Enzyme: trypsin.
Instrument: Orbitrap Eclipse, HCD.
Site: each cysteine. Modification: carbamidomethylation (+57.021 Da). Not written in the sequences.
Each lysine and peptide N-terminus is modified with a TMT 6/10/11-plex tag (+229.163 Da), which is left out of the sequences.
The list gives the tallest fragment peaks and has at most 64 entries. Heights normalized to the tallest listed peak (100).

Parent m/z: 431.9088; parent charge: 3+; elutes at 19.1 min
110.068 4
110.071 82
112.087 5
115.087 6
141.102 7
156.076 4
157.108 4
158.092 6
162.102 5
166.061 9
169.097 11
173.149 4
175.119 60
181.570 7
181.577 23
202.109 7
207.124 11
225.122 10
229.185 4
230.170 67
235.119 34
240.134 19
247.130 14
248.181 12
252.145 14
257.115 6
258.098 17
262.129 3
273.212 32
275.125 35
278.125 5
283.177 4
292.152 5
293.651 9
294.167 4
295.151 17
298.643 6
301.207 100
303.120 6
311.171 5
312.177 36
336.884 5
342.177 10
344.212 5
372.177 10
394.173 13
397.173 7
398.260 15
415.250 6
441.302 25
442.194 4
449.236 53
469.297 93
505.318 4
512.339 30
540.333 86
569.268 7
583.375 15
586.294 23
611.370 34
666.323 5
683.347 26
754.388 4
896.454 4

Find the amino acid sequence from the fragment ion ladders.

For precursor m/z 431.9088 and charge 3+: neutral mass 1292.705 Da.

y-ion series, C-terminus onward, starting at 19.018 (water plus a proton):
y1 175.119: +156.101 = R
y2 312.177: +137.058 = H
y3 449.236: +137.059 = H
y4 586.294: +137.058 = H
y5 683.347: +97.053 = P
y6 754.388: +71.041 = A
y8 896.454: +142.066 = tentatively A + A
From the end of the y ladder to the whole peptide (MH+): 397.26 = possibly A + P, after taking off the terminal +229.16 (order not shown)

For the b series, read from the N-terminus and start from a proton (1.007):
b1 301.207: +300.200 = A with the terminal +229.16
b2 398.260: +97.053 = P
b3 469.297: +71.037 = A
b4 540.333: +71.036 = A
b5 611.370: +71.037 = A

Peptide: APAAAPHHHR | calculated mass: 1292.705 Da.

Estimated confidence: 99%
Labelled peaks: b(1) = 301.207; b(3) = 469.297; b(4) = 540.333; imm(H) = 110.071; cleaved tag = 230.170; y(1) = 175.119; y(3) = 449.236; y(2) = 312.177; internal-HH = 275.125; internal-PH = 235.119; b(5) = 611.370; a(1) = 273.212; a(4) = 512.339; y(5) = 683.347; a(3) = 441.302; y(4) = 586.294; internal-PAA = 240.134; y(2)-NH3 = 295.151; a(5) = 583.375; b(2) = 398.260; internal-HH-CO = 247.130; internal-PH-CO = 207.124; internal-PA = 169.097; internal-PHH = 372.177; y(3)++ = 225.122; y(5)++ = 342.177; y(4)++ = 293.651; y(4)-NH3 = 569.268; internal-PA-CO = 141.102; y(1)-NH3 = 158.092; imm(R-NH3) = 112.087; y(5)-NH3 = 666.323; internal-PAAA = 311.171; y(6) = 754.388; y(2)-H2O = 294.167; y(8) = 896.454; y(1)-H2O = 157.108